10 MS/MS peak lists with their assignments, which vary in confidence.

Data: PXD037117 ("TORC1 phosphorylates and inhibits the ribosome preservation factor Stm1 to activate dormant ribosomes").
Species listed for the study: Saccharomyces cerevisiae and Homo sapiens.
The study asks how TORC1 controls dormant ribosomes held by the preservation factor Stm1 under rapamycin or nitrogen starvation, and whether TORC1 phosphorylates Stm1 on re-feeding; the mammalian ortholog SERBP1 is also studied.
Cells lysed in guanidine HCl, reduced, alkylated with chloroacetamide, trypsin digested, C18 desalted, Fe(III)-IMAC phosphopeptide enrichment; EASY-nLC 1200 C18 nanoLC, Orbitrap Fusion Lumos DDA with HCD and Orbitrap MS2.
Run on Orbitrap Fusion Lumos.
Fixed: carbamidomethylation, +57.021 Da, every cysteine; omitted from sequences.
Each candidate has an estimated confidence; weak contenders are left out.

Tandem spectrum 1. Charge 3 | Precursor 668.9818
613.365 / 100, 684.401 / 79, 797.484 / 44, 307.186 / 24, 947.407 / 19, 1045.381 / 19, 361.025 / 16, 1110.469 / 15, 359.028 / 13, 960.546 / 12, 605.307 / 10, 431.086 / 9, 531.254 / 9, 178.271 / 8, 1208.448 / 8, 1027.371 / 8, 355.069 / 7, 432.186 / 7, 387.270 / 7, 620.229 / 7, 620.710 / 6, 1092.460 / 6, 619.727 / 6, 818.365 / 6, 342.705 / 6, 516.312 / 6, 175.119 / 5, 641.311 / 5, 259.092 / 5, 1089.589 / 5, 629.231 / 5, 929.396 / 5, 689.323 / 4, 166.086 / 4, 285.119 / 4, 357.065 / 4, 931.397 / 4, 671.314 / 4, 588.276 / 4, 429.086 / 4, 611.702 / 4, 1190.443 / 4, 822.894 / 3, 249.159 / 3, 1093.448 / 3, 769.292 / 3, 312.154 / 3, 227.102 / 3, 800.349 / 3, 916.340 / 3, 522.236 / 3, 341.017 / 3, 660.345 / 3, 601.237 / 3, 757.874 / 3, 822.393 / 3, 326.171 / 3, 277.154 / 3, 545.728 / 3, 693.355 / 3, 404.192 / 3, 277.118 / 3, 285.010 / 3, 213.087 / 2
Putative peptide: T[+79.9663]NSFVGTEEYLAPEVIR, 0.55 or TNS[+79.9663]FVGTEEYLAPEVIR, 0.45
These differ only in where the modification sits.
Ions assigned, assuming the first:
613.365 / 100 "y5", 684.401 / 79 "y6", 797.484 / 44 "y7", 307.186 / 24 "y5++", 947.407 / 19 "b9-H3PO4", 1045.381 / 19 "b9", 361.025 / 16 "?", 1110.469 / 15 "b10-H3PO4", 359.028 / 13 "?", 960.546 / 12 "y8", 605.307 / 10 "?", 431.086 / 9 "?", 531.254 / 9 "b5-H3PO4", 178.271 / 8 "?", 1208.448 / 8 "b10", 1027.371 / 8 "b9-H2O", 355.069 / 7 "?", 432.186 / 7 "b4-H3PO4", 387.270 / 7 "y3", 620.229 / 7 "?", 620.710 / 6 "?", 1092.460 / 6 "?", 619.727 / 6 "?", 818.365 / 6 "b8-H3PO4", 342.705 / 6 "y6++", 516.312 / 6 "y4", 175.119 / 5 "y1", 641.311 / 5 "?", 259.092 / 5 "int. EE", 1089.589 / 5 "y9", 629.231 / 5 "b5", 929.396 / 5 "?", 689.323 / 4 "b7-H3PO4", 166.086 / 4 "?", 285.119 / 4 "b3-H3PO4", 357.065 / 4 "?", 931.397 / 4 "?", 671.314 / 4 "?", 588.276 / 4 "b6-H3PO4", 429.086 / 4 "?", 611.702 / 4 "?", 1190.443 / 4 "b10-H2O", 822.894 / 3 "?", 249.159 / 3 "int. YL-CO", 1093.448 / 3 "?", 769.292 / 3 "b7-H2O", 312.154 / 3 "?", 227.102 / 3 "int. PE", 800.349 / 3 "?", 916.340 / 3 "b8", 522.236 / 3 "?", 341.017 / 3 "?", 660.345 / 3 "y11++", 601.237 / 3 "a5", 757.874 / 3 "?", 822.393 / 3 "?", 326.171 / 3 "int. PEV", 277.154 / 3 "int. YL", 545.728 / 3 "?", 693.355 / 3 "?", 404.192 / 3 "?", 277.118 / 3 "?", 285.010 / 3 "?", 213.087 / 2 "?"

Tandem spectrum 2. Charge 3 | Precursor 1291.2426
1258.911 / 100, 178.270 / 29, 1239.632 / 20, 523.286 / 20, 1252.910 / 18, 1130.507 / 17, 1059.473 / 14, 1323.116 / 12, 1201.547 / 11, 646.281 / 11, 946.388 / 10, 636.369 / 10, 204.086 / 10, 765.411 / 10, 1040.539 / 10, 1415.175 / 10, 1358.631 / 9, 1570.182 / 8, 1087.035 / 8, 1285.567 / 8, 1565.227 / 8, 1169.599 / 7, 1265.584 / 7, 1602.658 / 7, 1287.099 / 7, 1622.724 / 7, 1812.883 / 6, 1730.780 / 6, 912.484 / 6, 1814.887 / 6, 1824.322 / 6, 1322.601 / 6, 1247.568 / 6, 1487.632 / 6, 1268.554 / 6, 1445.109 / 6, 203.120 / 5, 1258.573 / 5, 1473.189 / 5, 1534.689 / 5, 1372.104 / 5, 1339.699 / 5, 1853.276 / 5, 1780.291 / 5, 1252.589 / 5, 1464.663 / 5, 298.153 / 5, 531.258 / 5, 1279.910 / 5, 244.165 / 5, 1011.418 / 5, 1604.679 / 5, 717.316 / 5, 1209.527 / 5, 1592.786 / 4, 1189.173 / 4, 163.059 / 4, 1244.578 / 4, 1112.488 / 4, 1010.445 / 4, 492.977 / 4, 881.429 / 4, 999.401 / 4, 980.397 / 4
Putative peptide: KWSEDANDLAAGNDDSSGKGYGS[+79.9663]QVAQQFEIGGYVK, 0.80 or KWSEDANDLAAGNDDSS[+79.9663]GKGYGSQVAQQFEIGGYVK, 0.10 or KWSEDANDLAAGNDDS[+79.9663]SGKGYGSQVAQQFEIGGYVK, 0.05
These differ only in where the modification sits.
Ions assigned, assuming the first:
1258.911 / 100 "?", 178.270 / 29 "?", 1239.632 / 20 "y11", 523.286 / 20 "y5", 1252.910 / 18 "?", 1130.507 / 17 "b10", 1059.473 / 14 "b9", 1323.116 / 12 "?", 1201.547 / 11 "b11", 646.281 / 11 "b5", 946.388 / 10 "b8", 636.369 / 10 "y6", 204.086 / 10 "?", 765.411 / 10 "y7", 1040.539 / 10 "y9", 1415.175 / 10 "?", 1358.631 / 9 "?", 1570.182 / 8 "?", 1087.035 / 8 "?", 1285.567 / 8 "precursor-NH3+++", 1565.227 / 8 "?", 1169.599 / 7 "?", 1265.584 / 7 "?", 1602.658 / 7 "b15", 1287.099 / 7 "y25-H3PO4++", 1622.724 / 7 "?", 1812.883 / 6 "y17-H3PO4", 1730.780 / 6 "?", 912.484 / 6 "y8", 1814.887 / 6 "?", 1824.322 / 6 "?", 1322.601 / 6 "?", 1247.568 / 6 "?", 1487.632 / 6 "b14", 1268.554 / 6 "?", 1445.109 / 6 "?", 203.120 / 5 "?", 1258.573 / 5 "b12", 1473.189 / 5 "?", 1534.689 / 5 "?", 1372.104 / 5 "?", 1339.699 / 5 "?", 1853.276 / 5 "?", 1780.291 / 5 "?", 1252.589 / 5 "?", 1464.663 / 5 "?", 298.153 / 5 "b2-NH3", 531.258 / 5 "b4", 1279.910 / 5 "?", 244.165 / 5 "?", 1011.418 / 5 "?", 1604.679 / 5 "?", 717.316 / 5 "b6", 1209.527 / 5 "?", 1592.786 / 4 "?", 1189.173 / 4 "?", 163.059 / 4 "?", 1244.578 / 4 "?", 1112.488 / 4 "b10-H2O", 1010.445 / 4 "?", 492.977 / 4 "?", 881.429 / 4 "?", 999.401 / 4 "?", 980.397 / 4 "?"

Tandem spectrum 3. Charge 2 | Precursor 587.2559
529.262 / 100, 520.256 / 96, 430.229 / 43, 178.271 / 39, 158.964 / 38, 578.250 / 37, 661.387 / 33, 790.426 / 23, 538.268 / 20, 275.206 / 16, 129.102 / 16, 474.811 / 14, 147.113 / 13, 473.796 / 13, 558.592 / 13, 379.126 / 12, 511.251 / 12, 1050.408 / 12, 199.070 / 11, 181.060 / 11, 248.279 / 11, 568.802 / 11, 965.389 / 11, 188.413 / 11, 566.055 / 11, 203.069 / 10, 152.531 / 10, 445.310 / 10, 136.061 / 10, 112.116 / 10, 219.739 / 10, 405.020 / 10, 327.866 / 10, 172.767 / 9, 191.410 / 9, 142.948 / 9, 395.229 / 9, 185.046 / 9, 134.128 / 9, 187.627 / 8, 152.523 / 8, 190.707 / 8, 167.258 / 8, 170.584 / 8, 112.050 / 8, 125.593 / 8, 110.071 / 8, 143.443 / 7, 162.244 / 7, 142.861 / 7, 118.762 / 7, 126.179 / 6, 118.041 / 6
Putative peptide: ESS[+79.9663]ESEAVKK, 0.75 or ES[+79.9663]SESEAVKK, 0.25
These differ only in where the modification sits.
Ions assigned, assuming the first:
529.262 / 100 "?", 520.256 / 96 "?", 430.229 / 43 "y8-H3PO4++", 178.271 / 39 "?", 158.964 / 38 "?", 578.250 / 37 "precursor-H2O++", 661.387 / 33 "y6", 790.426 / 23 "y7", 538.268 / 20 "precursor-H3PO4++", 275.206 / 16 "y2", 129.102 / 16 "y1-H2O", 474.811 / 14 "?", 147.113 / 13 "y1", 473.796 / 13 "?", 558.592 / 13 "?", 379.126 / 12 "?", 511.251 / 12 "?", 1050.408 / 12 "?", 199.070 / 11 "b2-H2O", 181.060 / 11 "?", 248.279 / 11 "?", 568.802 / 11 "?", 965.389 / 11 "?", 188.413 / 11 "?", 566.055 / 11 "?", 203.069 / 10 "?", 152.531 / 10 "?", 445.310 / 10 "y4", 136.061 / 10 "?", 112.116 / 10 "?", 219.739 / 10 "?", 405.020 / 10 "?", 327.866 / 10 "?", 172.767 / 9 "?", 191.410 / 9 "?", 142.948 / 9 "?", 395.229 / 9 "?", 185.046 / 9 "?", 134.128 / 9 "?", 187.627 / 8 "?", 152.523 / 8 "?", 190.707 / 8 "?", 167.258 / 8 "?", 170.584 / 8 "?", 112.050 / 8 "?", 125.593 / 8 "?", 110.071 / 8 "?", 143.443 / 7 "?", 162.244 / 7 "?", 142.861 / 7 "?", 118.762 / 7 "?", 126.179 / 6 "?", 118.041 / 6 "?"

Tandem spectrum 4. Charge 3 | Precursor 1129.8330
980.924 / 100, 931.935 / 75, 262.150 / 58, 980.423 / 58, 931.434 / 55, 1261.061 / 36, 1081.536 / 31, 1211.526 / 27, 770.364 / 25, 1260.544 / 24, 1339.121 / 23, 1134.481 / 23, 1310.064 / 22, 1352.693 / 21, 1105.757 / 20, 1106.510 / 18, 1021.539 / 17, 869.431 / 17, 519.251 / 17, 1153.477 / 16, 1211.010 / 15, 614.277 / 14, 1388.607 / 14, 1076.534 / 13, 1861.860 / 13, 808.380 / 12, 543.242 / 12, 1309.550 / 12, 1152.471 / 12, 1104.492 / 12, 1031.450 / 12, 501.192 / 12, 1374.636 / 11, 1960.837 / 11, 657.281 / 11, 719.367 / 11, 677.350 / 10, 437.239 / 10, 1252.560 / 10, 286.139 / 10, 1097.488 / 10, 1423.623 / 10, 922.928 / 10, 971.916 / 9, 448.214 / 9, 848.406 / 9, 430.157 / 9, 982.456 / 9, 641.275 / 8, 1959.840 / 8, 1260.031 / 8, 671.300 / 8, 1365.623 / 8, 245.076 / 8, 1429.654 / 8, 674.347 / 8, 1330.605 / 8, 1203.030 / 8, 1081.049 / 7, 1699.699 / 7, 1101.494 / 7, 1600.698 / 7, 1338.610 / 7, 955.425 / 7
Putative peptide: no reliable match

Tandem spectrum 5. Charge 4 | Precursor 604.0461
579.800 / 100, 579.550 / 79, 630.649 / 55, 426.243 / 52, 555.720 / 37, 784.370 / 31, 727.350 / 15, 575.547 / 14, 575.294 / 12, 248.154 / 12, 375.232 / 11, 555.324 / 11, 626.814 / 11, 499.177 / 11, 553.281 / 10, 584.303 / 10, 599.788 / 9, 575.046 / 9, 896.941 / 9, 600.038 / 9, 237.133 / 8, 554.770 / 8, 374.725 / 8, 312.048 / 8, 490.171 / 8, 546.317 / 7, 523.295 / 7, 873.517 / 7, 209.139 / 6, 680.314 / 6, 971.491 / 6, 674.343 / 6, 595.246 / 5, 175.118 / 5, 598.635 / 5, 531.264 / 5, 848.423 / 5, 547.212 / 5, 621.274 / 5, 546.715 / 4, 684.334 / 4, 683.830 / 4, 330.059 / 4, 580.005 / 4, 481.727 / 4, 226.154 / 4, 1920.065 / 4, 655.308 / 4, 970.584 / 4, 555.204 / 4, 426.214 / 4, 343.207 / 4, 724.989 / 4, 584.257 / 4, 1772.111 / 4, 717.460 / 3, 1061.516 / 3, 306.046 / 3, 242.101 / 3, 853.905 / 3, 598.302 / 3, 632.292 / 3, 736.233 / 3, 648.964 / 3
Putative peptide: RSVT[+79.9663]PPKNSNFTSSRPSDISR, 0.95 or RS[+79.9663]VTPPKNSNFTSSRPSDISR, 0.05
These differ only in where the modification sits.
Intensity explained: 64%
Ions assigned, assuming the first:
579.800 / 100 "precursor-H3PO4++++ iso1", 579.550 / 79 "precursor-H3PO4++++", 630.649 / 55 "y17+++", 426.243 / 52 "b4-H3PO4", 555.720 / 37 "?", 784.370 / 31 "y14++", 727.350 / 15 "y13++", 575.547 / 14 "?", 575.294 / 12 "?", 248.154 / 12 "?", 375.232 / 11 "y3", 555.324 / 11 "?", 626.814 / 11 "y11++", 499.177 / 11 "?", 553.281 / 10 "y10++", 584.303 / 10 "?", 599.788 / 9 "precursor-NH3++++", 575.046 / 9 "?", 896.941 / 9 "y16++", 600.038 / 9 "precursor-NH3++++ iso1", 237.133 / 8 "?", 554.770 / 8 "?", 374.725 / 8 "b7-H3PO4++", 312.048 / 8 "?", 490.171 / 8 "?", 546.317 / 7 "?", 523.295 / 7 "b5-H3PO4", 873.517 / 7 "?", 209.139 / 6 "?", 680.314 / 6 "b18+++", 971.491 / 6 "?", 674.343 / 6 "y6", 595.246 / 5 "?", 175.118 / 5 "y1", 598.635 / 5 "y16+++ iso1", 531.264 / 5 "?", 848.423 / 5 "y15++", 547.212 / 5 "?", 621.274 / 5 "b5", 546.715 / 4 "?", 684.334 / 4 "y12++ iso1", 683.830 / 4 "y12++", 330.059 / 4 "?", 580.005 / 4 "?", 481.727 / 4 "?", 226.154 / 4 "int. PK", 1920.065 / 4 "?", 655.308 / 4 "?", 970.584 / 4 "?", 555.204 / 4 "?", 426.214 / 4 "?", 343.207 / 4 "b3", 724.989 / 4 "?", 584.257 / 4 "?", 1772.111 / 4 "?", 717.460 / 3 "?", 1061.516 / 3 "?", 306.046 / 3 "?", 242.101 / 3 "?", 853.905 / 3 "?", 598.302 / 3 "y16+++", 632.292 / 3 "?", 736.233 / 3 "?", 648.964 / 3 "?"

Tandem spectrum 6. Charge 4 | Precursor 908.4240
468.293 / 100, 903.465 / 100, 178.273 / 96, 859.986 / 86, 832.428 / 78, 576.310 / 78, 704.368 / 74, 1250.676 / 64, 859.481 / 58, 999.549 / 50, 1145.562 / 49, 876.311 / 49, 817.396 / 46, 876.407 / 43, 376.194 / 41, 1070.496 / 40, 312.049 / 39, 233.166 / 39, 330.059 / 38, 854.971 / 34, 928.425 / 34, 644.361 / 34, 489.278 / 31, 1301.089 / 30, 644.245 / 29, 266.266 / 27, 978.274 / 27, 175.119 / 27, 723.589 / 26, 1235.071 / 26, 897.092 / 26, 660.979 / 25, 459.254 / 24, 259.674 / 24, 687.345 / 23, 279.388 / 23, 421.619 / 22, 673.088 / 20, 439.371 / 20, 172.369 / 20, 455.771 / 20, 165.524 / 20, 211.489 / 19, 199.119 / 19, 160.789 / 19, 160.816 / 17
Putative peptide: none found

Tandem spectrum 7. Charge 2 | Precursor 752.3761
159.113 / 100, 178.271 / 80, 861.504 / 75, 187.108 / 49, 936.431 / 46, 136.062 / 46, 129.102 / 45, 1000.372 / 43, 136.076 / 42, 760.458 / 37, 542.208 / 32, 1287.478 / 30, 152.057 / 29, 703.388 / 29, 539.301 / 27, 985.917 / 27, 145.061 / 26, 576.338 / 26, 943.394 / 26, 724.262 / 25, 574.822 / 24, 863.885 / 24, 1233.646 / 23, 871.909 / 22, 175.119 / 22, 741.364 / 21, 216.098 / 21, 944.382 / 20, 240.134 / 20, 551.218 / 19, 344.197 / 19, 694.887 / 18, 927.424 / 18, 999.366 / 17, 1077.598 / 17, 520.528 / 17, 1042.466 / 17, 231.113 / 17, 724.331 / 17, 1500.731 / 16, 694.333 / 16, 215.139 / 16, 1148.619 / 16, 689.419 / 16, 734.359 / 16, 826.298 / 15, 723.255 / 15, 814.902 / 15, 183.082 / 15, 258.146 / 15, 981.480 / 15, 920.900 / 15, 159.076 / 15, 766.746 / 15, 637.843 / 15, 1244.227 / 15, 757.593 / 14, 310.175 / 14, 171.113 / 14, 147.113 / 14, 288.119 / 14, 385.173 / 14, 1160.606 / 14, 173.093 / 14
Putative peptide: LGSAS[+79.9663]FTAINTLTK, 0.99
Intensity explained: 25%
Ions assigned:
159.113 / 100 "?", 178.271 / 80 "?", 861.504 / 75 "y8", 187.108 / 49 "?", 936.431 / 46 "?", 136.062 / 46 "?", 129.102 / 45 "y1-H2O", 1000.372 / 43 "?", 136.076 / 42 "?", 760.458 / 37 "y7", 542.208 / 32 "?", 1287.478 / 30 "?", 152.057 / 29 "?", 703.388 / 29 "precursor-H3PO4++", 539.301 / 27 "y10-H3PO4++", 985.917 / 27 "?", 145.061 / 26 "?", 576.338 / 26 "y5", 943.394 / 26 "?", 724.262 / 25 "?", 574.822 / 24 "y11-H3PO4++", 863.885 / 24 "?", 1233.646 / 23 "?", 871.909 / 22 "?", 175.119 / 22 "?", 741.364 / 21 "?", 216.098 / 21 "int. GSA", 944.382 / 20 "?", 240.134 / 20 "b3-H2O", 551.218 / 19 "?", 344.197 / 19 "?", 694.887 / 18 "?", 927.424 / 18 "?", 999.366 / 17 "?", 1077.598 / 17 "y10-H3PO4", 520.528 / 17 "?", 1042.466 / 17 "b10", 231.113 / 17 "?", 724.331 / 17 "?", 1500.731 / 16 "?", 694.333 / 16 "?", 215.139 / 16 "?", 1148.619 / 16 "?", 689.419 / 16 "y6", 734.359 / 16 "?", 826.298 / 15 "?", 723.255 / 15 "?", 814.902 / 15 "?", 183.082 / 15 "?", 258.146 / 15 "b3", 981.480 / 15 "?", 920.900 / 15 "?", 159.076 / 15 "?", 766.746 / 15 "?", 637.843 / 15 "?", 1244.227 / 15 "?", 757.593 / 14 "?", 310.175 / 14 "?", 171.113 / 14 "b2", 147.113 / 14 "y1", 288.119 / 14 "?", 385.173 / 14 "?", 1160.606 / 14 "?", 173.093 / 14 "?"

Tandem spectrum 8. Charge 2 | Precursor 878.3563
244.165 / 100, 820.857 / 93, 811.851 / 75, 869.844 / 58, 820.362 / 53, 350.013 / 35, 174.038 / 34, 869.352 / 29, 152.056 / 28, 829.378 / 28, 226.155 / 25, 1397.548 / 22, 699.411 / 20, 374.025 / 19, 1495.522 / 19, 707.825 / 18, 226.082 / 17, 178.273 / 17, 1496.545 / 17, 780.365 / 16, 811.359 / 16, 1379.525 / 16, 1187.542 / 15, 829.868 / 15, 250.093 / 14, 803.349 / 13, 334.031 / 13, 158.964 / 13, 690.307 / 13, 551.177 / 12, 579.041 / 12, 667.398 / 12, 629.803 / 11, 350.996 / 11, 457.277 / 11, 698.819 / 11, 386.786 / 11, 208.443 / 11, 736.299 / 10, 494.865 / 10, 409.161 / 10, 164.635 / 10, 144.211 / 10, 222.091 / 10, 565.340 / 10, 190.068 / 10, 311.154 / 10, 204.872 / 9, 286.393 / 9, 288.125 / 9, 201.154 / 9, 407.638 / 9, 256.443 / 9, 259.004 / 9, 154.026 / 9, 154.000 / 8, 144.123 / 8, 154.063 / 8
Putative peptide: unidentified

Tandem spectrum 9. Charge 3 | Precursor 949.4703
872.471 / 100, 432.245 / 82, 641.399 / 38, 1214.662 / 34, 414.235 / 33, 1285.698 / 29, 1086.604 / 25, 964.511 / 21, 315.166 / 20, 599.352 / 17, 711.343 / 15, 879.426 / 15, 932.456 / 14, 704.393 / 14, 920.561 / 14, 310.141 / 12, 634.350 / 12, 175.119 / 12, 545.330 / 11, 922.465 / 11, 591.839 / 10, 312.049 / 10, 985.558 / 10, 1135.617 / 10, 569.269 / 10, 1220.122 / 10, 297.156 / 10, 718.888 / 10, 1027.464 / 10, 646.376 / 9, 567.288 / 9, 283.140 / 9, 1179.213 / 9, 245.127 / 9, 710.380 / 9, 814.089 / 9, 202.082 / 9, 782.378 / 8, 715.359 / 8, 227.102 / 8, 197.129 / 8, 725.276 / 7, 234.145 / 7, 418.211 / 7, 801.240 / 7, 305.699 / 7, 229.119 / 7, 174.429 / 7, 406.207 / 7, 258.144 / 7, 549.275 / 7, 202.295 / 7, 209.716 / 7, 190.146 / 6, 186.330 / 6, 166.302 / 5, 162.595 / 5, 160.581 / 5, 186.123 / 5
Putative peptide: NSLVKVPT[+79.9663]VGS[+79.9663]YGVAGATLPETIPTSK, 0.90 or NSLVKVPT[+79.9663]VGSY[+79.9663]GVAGATLPETIPTSK, 0.05
These differ only in where the modification sits.
Intensity explained: 55%
Ions assigned, assuming the first:
872.471 / 100 "y8", 432.245 / 82 "y4", 641.399 / 38 "b6", 1214.662 / 34 "y12", 414.235 / 33 "b4", 1285.698 / 29 "y13", 1086.604 / 25 "y10", 964.511 / 21 "?", 315.166 / 20 "b3", 599.352 / 17 "?", 711.343 / 15 "?", 879.426 / 15 "?", 932.456 / 14 "?", 704.393 / 14 "?", 920.561 / 14 "b9-H3PO4", 310.141 / 12 "?", 634.350 / 12 "y13-H2O++", 175.119 / 12 "?", 545.330 / 11 "y5", 922.465 / 11 "?", 591.839 / 10 "?", 312.049 / 10 "?", 985.558 / 10 "y9", 1135.617 / 10 "?", 569.269 / 10 "?", 1220.122 / 10 "?", 297.156 / 10 "b3-H2O", 718.888 / 10 "?", 1027.464 / 10 "?", 646.376 / 9 "y6", 567.288 / 9 "?", 283.140 / 9 "?", 1179.213 / 9 "?", 245.127 / 9 "?", 710.380 / 9 "?", 814.089 / 9 "?", 202.082 / 9 "b2", 782.378 / 8 "?", 715.359 / 8 "?", 227.102 / 8 "int. PE", 197.129 / 8 "int. VP", 725.276 / 7 "?", 234.145 / 7 "y2", 418.211 / 7 "?", 801.240 / 7 "?", 305.699 / 7 "?", 229.119 / 7 "?", 174.429 / 7 "?", 406.207 / 7 "?", 258.144 / 7 "?", 549.275 / 7 "?", 202.295 / 7 "?", 209.716 / 7 "?", 190.146 / 6 "?", 186.330 / 6 "?", 166.302 / 5 "?", 162.595 / 5 "?", 160.581 / 5 "?", 186.123 / 5 "?"

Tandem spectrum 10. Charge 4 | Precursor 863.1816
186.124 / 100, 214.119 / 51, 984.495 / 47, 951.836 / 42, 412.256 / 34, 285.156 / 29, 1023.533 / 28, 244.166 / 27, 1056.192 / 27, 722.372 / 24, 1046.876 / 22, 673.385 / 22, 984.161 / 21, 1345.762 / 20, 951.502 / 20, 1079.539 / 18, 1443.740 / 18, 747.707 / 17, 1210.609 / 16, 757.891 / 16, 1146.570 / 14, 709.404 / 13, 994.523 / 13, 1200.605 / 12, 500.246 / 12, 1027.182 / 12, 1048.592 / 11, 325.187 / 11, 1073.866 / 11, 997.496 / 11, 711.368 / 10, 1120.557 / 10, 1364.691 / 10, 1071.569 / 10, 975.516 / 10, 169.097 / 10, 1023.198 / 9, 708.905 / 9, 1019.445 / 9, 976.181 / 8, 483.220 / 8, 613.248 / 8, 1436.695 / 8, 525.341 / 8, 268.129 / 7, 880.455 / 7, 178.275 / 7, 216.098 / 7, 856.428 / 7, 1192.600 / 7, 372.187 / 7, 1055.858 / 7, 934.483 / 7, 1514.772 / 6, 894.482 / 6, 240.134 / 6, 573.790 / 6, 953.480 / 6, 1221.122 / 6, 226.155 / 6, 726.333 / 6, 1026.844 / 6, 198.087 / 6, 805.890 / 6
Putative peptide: NVASGAPVQKEEPEQEEIAPSLPSRNS[+79.9663]IPAPK, 0.60 or NVASGAPVQKEEPEQEEIAPSLPS[+79.9663]RNSIPAPK, 0.40
These differ only in where the modification sits.
Ions assigned, assuming the first:
186.124 / 100 "a2", 214.119 / 51 "b2", 984.495 / 47 "y26+++ iso1", 951.836 / 42 "?", 412.256 / 34 "y4", 285.156 / 29 "b3", 1023.533 / 28 "?", 244.166 / 27 "y2", 1056.192 / 27 "?", 722.372 / 24 "y13++", 1046.876 / 22 "?", 673.385 / 22 "y13-H3PO4++", 984.161 / 21 "y26+++", 1345.762 / 20 "y13-H3PO4", 951.502 / 20 "?", 1079.539 / 18 "y30+++", 1443.740 / 18 "y13", 747.707 / 17 "?", 1210.609 / 16 "b12", 757.891 / 16 "y14++", 1146.570 / 14 "y10", 709.404 / 13 "y14-H3PO4++ iso1", 994.523 / 13 "?", 1200.605 / 12 "y22-H3PO4++", 500.246 / 12 "b6", 1027.182 / 12 "y28+++ iso1", 1048.592 / 11 "y10-H3PO4", 325.187 / 11 "int. PVQ", 1073.866 / 11 "?", 997.496 / 11 "?", 711.368 / 10 "int. PVQKEE", 1120.557 / 10 "y20++", 1364.691 / 10 "?", 1071.569 / 10 "y20-H3PO4++", 975.516 / 10 "?", 169.097 / 10 "int. AP", 1023.198 / 9 "?", 708.905 / 9 "y14-H3PO4++", 1019.445 / 9 "?", 976.181 / 8 "?", 483.220 / 8 "b6-NH3", 613.248 / 8 "int. PEQEE", 1436.695 / 8 "b14", 525.341 / 8 "y5", 268.129 / 7 "b3-NH3", 880.455 / 7 "?", 178.275 / 7 "?", 216.098 / 7 "int. ASG", 856.428 / 7 "?", 1192.600 / 7 "b12-H2O", 372.187 / 7 "b4", 1055.858 / 7 "y29+++", 934.483 / 7 "?", 1514.772 / 6 "y14", 894.482 / 6 "y17-H3PO4++", 240.134 / 6 "?", 573.790 / 6 "y10++", 953.480 / 6 "?", 1221.122 / 6 "?", 226.155 / 6 "y2-H2O", 726.333 / 6 "int. PEQEEI", 1026.844 / 6 "y28+++", 198.087 / 6 "int. ASG-H2O", 805.890 / 6 "?"